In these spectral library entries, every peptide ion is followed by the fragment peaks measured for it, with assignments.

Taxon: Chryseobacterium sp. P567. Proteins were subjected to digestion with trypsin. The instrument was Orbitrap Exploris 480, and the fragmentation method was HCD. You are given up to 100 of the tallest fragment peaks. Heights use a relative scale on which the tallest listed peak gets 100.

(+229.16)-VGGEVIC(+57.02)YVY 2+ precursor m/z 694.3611
110.0712  1
116.0163  2
119.0490  5
120.0807  1
133.0429  36 immonium C(cam)
136.0756  100 immonium Y
165.0543  3
182.0811  8 y1
183.1127  8
197.1280  2
202.0777  12
205.0968  2
230.1700  5 tag ion
233.0924  1
235.1441  11
248.1808  1
263.1391  3 y2-H2O
274.1221  2 internal IC(+57.02)
281.1497  5 y2
282.1811  4
296.1062  13 internal C(+57.02)Y-CO
301.2435  2 a1
313.1969  2
324.1013  6 internal C(+57.02)Y
329.2386  5 b1
336.2007  3
386.2599  2 b2
393.2433  2
423.1694  2 internal C(+57.02)YV
427.2517  2
427.7550  3
443.2825  3 b3
544.3290  5 a4
572.3240  45 b4
643.3975  10 a5
653.3809  2 b5-H2O
670.3975  1
671.3924  72 b5
756.4806  4 a6
783.4777  1
784.4759  38 b6
800.5071  1
853.4968  28
854.4999  32
901.5222  1
916.5111  7 a7
917.5147  10
944.5064  24 b7
945.5094  33
1016.5542  2
1017.5641  3
1079.5715  3 a8
1080.5786  6
1107.5702  3 b8
1108.5731  7
Certainty: very strong, 99%

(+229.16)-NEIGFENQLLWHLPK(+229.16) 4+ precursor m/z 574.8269
110.0710  21 immonium H
120.0805  92 immonium F
132.0765  2
136.0757  12
141.1022  2
159.0913  11 immonium W
175.1186  4
177.1019  8 internal GF-CO
183.1491  2
197.1279  2
199.0713  2
200.1393  1
202.0774  49
205.0972  4 internal GF
209.0557  2
217.0819  1
219.1486  2
223.1551  5 internal HL-CO
225.0981  2
226.0823  7
228.1345  1
230.1700  15 tag ion
233.1275  2
237.1679  4 y2 2+
243.1088  6 internal NQ
243.1347  2 internal EI
248.1804  2
251.1499  6 internal HL
267.1475  2
277.1182  2 internal FE
279.6766  3
295.1437  2
301.1293  2
311.1717  1
324.1453  8 internal WH
337.1132  2
339.1666  2
343.2549  2
344.2125  9 b1
354.1402  3
356.1923  5 internal NQL
358.1793  2
362.2395  7 y4 2+
376.2757  25 y1
433.2968  1
437.2300  10 internal LWH
440.2132  2
445.2608  9 a2
447.2694  2
447.3120  3
460.2718  2
469.2762  2 internal NQLL
472.3248  2
473.2124  2
473.2568  50 b2
473.3274  100 y2
489.3585  2
504.3346  2
511.8208  4 y6 2+
522.3191  2
547.2563  3
550.3140  3 internal LLWH
558.2697  2
558.3464  3 a3
561.2352  1
568.3588  2 y7 2+
568.8630  3 y7 2+ M+1
581.2905  2
586.3401  16 b3
586.4122  19 y3
588.8734  7
590.3489  4
615.3625  2 a4
623.8823  3 y8-NH3 2+
625.3508  2 b4-H2O
630.2906  2
632.3881  5 y8 2+
642.3632  2
643.3600  46 b4
648.3024  4
681.2935  1
689.4161  2 y9 2+
689.9172  3 y9 2+ M+1
723.4712  12 y4
745.4272  2 y10-NH3 2+
747.3726  4
762.4303  7 a5
774.4263  2
776.4287  4
790.4290  13 b5
792.4236  1
888.4722  2
907.4724  3
909.5482  6 y5
919.4672  7 b6
1008.1579  2
1033.5115  2 b7
1050.5376  1
1164.6136  2
2181.9556  2
Certainty: very strong, 99%

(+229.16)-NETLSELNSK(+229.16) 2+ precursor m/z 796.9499
110.0709  3
136.0755  2
158.1291  3
159.5312  2
159.6427  4
173.1492  5
175.1561  8
186.1526  3
188.1595  9
202.0775  63
229.1663  3
230.1700  100 tag ion
233.0948  6
247.1963  5
248.1804  2
276.1656  4
301.2440  2
313.2435  2
315.2161  2
316.2180  8 a1
329.2372  4
330.2682  2
344.2128  25 b1
376.2754  28 y1
396.1579  3
445.2612  17 a2
463.3078  20 y2
473.2135  3
473.2553  37 b2
473.3245  3
489.3583  3
514.8277  3
530.2748  3
546.3077  7 a3
556.2930  4 b3-H2O
557.2819  3 b3-NH3
560.3231  4 y3-NH3
561.7922  3
562.3762  2
574.3035  30 b3
577.3494  27 y3
659.3901  6 a4
663.3490  2
670.3771  2
687.3867  24 b4
690.4359  21 y4
746.4257  3 a5
756.4095  3 b5-H2O
765.4141  3
765.9287  2
774.4178  11 b5
774.9329  3
775.4306  17
779.9304  5
782.4399  3
788.4429  35
788.9349  56
819.4736  7 y5
820.4804  9
875.4629  6 a6
885.4475  5 b6-H2O
886.4517  8
903.4599  27 b6
906.5074  25 y6
907.5122  27 y6 M+1
988.5480  2 a7
989.5557  3 a7 M+1
993.5752  4
1008.5894  3
1016.5455  9 b7
1017.5501  12
1019.5906  9 y7
1020.5952  12
1036.4907  3
1103.6248  4
1106.6664  3
1120.6362  9 y8
1121.6406  20
1130.5898  7 b8
1131.5901  11
1135.5553  2
1164.3612  3
1217.6237  3 b9
1218.6136  8
1219.7506  2
1235.6287  4
1236.6334  5
1249.6807  5 y9
1250.6913  8
1346.7018  2
1363.7153  4
1364.7238  16
1401.7288  3
1417.7386  5
1418.7389  15
1434.7520  5
1435.7607  42
1436.7601  68
1439.7562  24
1440.9020  4
Certainty: very strong, 99%